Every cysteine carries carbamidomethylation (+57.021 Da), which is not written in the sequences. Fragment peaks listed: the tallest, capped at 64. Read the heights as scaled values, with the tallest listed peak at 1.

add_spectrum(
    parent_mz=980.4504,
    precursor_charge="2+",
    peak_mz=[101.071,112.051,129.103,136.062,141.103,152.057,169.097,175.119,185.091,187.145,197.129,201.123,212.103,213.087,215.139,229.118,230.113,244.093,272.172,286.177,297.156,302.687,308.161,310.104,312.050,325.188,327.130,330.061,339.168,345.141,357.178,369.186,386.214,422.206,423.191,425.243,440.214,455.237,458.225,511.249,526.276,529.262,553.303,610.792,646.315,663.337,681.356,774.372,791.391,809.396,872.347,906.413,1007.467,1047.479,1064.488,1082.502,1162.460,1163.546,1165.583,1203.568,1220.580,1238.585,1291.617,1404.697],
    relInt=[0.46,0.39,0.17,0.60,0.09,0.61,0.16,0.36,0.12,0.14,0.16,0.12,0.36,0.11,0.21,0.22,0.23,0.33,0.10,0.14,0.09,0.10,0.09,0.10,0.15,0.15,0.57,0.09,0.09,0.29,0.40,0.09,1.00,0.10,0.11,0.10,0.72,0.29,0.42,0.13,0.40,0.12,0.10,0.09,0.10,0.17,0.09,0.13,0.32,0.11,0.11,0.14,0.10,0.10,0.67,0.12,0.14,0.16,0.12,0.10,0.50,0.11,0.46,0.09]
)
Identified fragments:
ion	m/z
y1 +R	175.12
y3 +PN	386.21
y10	1162.46
b2 +ID	229.12
b3 +Q	357.18
b4 +T	458.23
y3-NH3	369.19
y4-H3PO4	455.24
y5-H3PO4	526.28
y6-H3PO4	663.34
y7-H3PO4	791.39
y7-NH3	872.35
y8-H3PO4	906.41
y9-H3PO4	1007.47
y10-H3PO4	1064.49
y11-H3PO4	1163.55
y12-H3PO4	1220.58
y12-H3PO4++	610.79
y13-H3PO4	1291.62
y13-H3PO4++	646.32
y14-H3PO4	1404.70
b3-H2O	339.17
b4-H2O	440.21
b5-H2O	553.30
b7-H2O	681.36
a2	201.12
internal-TL-CO	187.15
internal-TL-H2O	197.13
internal-PN	212.10
internal-TL	215.14
internal-QT	230.11
internal-DQ	244.09
internal-TLA	286.18
internal-DQT-H2O	327.13
internal-DQT	345.14
imm Q	101.07
Interpretation: IDQTLAGVGTDQHAS(ph)PNR
Estimated probability: 99%
Formula: C77H127N26O32P
Precursor mass error: +0.8 ppm
Bonds covered: 6 of 17

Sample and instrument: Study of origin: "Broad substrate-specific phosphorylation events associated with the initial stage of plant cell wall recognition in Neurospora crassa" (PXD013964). Biological source: Neurospora crassa. Experimental condition: strain: FGSC 2489; genotype: wild type; medium: Vogel's salts, pre-grown on 2% sucrose; treatment: D-glucose; dose: 2 mM; time: 2 minute; extract: IMAC phosphopeptide enrichment. What were the spectra measured on? Q Exactive.